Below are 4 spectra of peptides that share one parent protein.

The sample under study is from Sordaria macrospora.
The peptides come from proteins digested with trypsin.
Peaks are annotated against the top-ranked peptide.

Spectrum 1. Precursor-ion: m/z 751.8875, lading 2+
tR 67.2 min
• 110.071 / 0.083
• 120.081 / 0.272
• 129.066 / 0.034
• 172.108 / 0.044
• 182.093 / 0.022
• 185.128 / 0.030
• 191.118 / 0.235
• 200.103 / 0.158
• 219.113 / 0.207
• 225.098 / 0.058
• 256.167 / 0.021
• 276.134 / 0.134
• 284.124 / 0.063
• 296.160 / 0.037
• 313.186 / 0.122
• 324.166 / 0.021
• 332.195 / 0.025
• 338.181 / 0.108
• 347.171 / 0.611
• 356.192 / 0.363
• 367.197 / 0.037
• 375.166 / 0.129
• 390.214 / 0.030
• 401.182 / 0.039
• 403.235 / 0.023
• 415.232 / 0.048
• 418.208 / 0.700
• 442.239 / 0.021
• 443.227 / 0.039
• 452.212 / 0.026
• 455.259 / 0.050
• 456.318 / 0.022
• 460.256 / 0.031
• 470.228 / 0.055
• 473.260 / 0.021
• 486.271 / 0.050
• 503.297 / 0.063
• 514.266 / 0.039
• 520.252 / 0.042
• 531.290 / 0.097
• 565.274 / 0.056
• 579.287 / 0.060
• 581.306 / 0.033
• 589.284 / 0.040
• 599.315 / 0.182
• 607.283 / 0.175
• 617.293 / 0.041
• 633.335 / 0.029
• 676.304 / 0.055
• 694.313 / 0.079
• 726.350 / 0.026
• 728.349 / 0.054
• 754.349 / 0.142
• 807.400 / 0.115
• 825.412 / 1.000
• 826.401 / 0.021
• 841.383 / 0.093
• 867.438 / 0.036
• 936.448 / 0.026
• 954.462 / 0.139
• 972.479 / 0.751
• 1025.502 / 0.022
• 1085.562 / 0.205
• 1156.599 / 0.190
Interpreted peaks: 356.192 -> y3 +HSL; 455.259 -> y4 +V; 599.315 -> y6 +GS; 825.412 -> y8 +PE; 972.479 -> y9 +F; 1085.562 -> y10 +I; 1156.599 -> y11 +A; 219.113 -> b2 +AF; 347.171 -> b3 +Q; 418.208 -> b4 +A; 531.290 -> b5 +I; 338.181 -> y3-H2O; 581.306 -> y6-H2O; 807.400 -> y8-H2O; 954.462 -> y9-H2O; 401.182 -> b4-NH3; 514.266 -> b5-NH3; 191.118 -> a2; 390.214 -> a4; 503.297 -> a5; 172.108 -> QA-CO internal; 185.128 -> AI internal; 200.103 -> QA internal; 225.098 -> HS internal; 276.134 -> FQ internal; 284.124 -> PEG internal; 313.186 -> QAI internal; 324.166 -> SVH internal; 332.195 -> AIF internal; 460.256 -> FQAI internal; 470.228 -> PEGSV internal; 607.283 -> PEGSVH internal; 110.071 -> imm(H); 120.081 -> imm(F)
Suggested sequence: AFQAIFPEGSVHSL
ID confidence: 0.99

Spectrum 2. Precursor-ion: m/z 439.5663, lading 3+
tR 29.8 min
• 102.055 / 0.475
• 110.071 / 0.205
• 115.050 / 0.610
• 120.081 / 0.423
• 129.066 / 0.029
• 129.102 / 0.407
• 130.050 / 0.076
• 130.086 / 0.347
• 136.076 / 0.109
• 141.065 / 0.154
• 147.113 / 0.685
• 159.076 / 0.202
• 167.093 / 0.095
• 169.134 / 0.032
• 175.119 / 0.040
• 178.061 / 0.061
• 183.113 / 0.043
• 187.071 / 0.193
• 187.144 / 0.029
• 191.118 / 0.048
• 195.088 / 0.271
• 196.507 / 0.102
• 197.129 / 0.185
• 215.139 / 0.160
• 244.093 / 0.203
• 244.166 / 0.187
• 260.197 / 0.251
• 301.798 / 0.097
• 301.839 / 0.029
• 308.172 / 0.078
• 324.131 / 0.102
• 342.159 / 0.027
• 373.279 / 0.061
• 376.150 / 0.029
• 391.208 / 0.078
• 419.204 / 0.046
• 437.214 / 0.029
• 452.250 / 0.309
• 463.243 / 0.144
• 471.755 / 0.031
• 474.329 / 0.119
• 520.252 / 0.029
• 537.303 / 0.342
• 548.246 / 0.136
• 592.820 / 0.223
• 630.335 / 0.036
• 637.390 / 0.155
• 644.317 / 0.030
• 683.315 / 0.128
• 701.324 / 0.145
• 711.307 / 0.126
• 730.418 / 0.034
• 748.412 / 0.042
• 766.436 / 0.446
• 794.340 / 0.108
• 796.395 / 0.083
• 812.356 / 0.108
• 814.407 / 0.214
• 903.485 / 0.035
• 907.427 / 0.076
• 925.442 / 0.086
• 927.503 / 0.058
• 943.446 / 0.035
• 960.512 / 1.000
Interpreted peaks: 147.113 -> y1 +K; 260.197 -> y2 +I; 373.279 -> y3 +L; 187.144 -> y3++; 474.329 -> y4 +T; 637.390 -> y5 +Y; 766.436 -> y6 +E; 903.485 -> y7 +H; 452.250 -> y7++; 960.512 -> y8 +G; 537.303 -> y9++ +I; 630.335 -> y11++ +GE; 115.050 -> b2 +GG; 244.093 -> b3 +E; 129.102 -> y1-H2O; 130.086 -> y1-NH3; 471.755 -> y8-H2O++; 592.820 -> y10-H2O++; 520.252 -> b10-H2O++; 159.076 -> GE-CO internal; 167.093 -> GH-CO internal; 187.071 -> GE internal; 195.088 -> GH internal; 197.129 -> TL-H2O internal; 215.139 -> TL internal; 308.172 -> IGH internal; 324.131 -> GHE internal; 437.214 -> EIGH internal; 102.055 -> imm(E); 110.071 -> imm(H); 136.076 -> imm(Y)
Suggested sequence: GGEIGHEYTLIK
ID confidence: 0.99

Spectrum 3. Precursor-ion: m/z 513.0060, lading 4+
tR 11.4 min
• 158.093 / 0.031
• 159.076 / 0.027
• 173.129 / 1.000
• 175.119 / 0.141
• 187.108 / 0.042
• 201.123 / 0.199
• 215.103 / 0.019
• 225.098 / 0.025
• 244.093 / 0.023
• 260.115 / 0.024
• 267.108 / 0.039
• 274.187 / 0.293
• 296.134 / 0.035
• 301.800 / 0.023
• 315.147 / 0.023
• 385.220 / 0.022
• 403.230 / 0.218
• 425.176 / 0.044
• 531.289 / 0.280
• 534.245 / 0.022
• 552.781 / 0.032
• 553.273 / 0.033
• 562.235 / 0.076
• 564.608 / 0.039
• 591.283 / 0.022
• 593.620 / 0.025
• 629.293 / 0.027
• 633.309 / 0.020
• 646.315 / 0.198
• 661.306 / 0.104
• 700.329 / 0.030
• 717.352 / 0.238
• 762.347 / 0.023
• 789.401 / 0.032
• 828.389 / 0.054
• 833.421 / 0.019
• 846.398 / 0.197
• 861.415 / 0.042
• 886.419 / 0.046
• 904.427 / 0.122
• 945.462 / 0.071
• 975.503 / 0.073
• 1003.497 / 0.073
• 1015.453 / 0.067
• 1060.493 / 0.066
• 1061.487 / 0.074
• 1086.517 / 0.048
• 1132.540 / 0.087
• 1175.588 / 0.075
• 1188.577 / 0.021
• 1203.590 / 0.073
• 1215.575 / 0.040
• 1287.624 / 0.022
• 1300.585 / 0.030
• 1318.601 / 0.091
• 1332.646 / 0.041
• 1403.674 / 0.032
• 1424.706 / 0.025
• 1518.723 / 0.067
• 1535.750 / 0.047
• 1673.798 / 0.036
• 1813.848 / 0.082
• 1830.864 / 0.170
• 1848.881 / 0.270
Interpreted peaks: 175.119 -> y1 +R; 274.187 -> y2 +V; 403.230 -> y3 +E; 531.289 -> y4 +Q; 646.315 -> y5 +D; 717.352 -> y6 +A; 846.398 -> y7 +E; 945.462 -> y8 +V; 1060.493 -> y9 +D; 1188.577 -> y10 +K; 1424.706 -> y12 +HV; 1848.881 -> y16; 201.123 -> b2 +SL; 762.347 -> b7; 861.415 -> b8 +V; 552.781 -> b10++ +KD; 1203.590 -> b11 +V; 1332.646 -> b12 +E; 1403.674 -> b13 +A; 1518.723 -> b14 +D; 158.093 -> y1-NH3; 385.220 -> y3-H2O; 629.293 -> y5-NH3; 315.147 -> y5-NH3++; 700.329 -> y6-NH3; 828.389 -> y7-H2O; 1535.750 -> y13-H2O; 1673.798 -> y14-NH3; 1830.864 -> y16-H2O; 1086.517 -> b10-H2O; 173.129 -> a2; 833.421 -> a8; 159.076 -> AS internal; 187.108 -> DV-CO internal; 215.103 -> DV internal; 225.098 -> SH internal; 244.093 -> DQ internal; 267.108 -> HE internal; 296.134 -> ASH internal; 425.176 -> ASHE internal
Suggested sequence: SLASHEHVKDVEADQEVR
ID confidence: 0.99

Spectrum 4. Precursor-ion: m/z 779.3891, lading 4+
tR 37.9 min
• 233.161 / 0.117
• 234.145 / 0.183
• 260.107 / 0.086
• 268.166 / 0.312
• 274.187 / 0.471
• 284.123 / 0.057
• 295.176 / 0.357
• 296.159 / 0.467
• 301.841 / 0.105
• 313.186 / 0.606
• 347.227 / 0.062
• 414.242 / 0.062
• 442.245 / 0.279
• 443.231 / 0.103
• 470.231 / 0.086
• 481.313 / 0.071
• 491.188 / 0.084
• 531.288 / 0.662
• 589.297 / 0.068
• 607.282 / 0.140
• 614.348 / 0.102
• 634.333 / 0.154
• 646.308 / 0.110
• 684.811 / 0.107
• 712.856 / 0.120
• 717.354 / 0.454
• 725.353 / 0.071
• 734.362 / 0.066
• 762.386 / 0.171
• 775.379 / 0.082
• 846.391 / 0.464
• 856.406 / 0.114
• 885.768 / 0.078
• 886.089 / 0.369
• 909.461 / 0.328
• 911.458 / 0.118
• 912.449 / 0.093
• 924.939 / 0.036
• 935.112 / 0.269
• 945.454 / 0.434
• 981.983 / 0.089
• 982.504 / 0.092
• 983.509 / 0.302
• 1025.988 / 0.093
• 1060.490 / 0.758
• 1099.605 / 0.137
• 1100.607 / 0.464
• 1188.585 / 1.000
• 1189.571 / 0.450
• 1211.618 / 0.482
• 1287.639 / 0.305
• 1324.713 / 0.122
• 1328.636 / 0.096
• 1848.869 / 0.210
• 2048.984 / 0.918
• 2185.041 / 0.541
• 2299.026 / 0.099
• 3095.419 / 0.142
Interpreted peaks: 274.187 -> y2 +VR; 531.288 -> y4 +QE; 646.308 -> y5 +D; 717.354 -> y6 +A; 846.391 -> y7 +E; 945.454 -> y8 +V; 1060.490 -> y9 +D; 1188.585 -> y10 +K; 1287.639 -> y11 +V; 1848.869 -> y16; 924.939 -> y16++; 2048.984 -> y18 +SL; 762.386 -> y20+++ +VH; 885.768 -> y24+++; 313.186 -> b3 +QAI; 712.856 -> b14++; 295.176 -> b3-H2O; 296.159 -> b3-NH3; 442.245 -> b4-H2O; 443.231 -> b4-NH3; 725.353 -> b7-H2O; 911.458 -> b9-H2O; 912.449 -> b9-NH3; 284.123 -> PEG internal; 607.282 -> PEGSVH internal
Suggested sequence: QAIFPEGSVHSLASHEHVKDVEADQEVR
ID confidence: 0.99

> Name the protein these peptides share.
Protein-serine/threonine kinase (SMACR_01802, A0A8S9A082).

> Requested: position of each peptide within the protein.
GGEIGHEYTLIK (28-39), AFQAIFPEGSVHSL (40-53), QAIFPEGSVHSLASHEHVKDVEADQEVR (42-69), SLASHEHVKDVEADQEVR (52-69).

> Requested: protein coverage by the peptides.
Together they cover 42 out of 574 residues (7%).